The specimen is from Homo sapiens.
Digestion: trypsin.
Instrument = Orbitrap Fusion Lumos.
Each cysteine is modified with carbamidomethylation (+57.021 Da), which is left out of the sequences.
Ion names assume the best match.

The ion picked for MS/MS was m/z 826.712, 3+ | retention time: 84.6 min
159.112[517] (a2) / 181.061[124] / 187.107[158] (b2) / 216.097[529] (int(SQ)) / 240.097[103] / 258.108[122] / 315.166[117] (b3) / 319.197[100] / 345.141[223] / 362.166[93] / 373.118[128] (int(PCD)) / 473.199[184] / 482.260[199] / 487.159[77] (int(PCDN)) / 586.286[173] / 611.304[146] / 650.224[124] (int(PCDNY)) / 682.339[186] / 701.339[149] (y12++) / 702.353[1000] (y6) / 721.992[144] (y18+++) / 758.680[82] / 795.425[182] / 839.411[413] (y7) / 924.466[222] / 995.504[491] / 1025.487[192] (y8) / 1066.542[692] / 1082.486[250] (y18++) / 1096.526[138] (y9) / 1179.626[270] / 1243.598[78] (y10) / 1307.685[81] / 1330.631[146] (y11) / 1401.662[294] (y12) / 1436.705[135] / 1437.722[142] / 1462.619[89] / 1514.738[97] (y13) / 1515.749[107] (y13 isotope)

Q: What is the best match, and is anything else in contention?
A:
1. SVQPCDNYIASFAWHPTSQNR: 0.99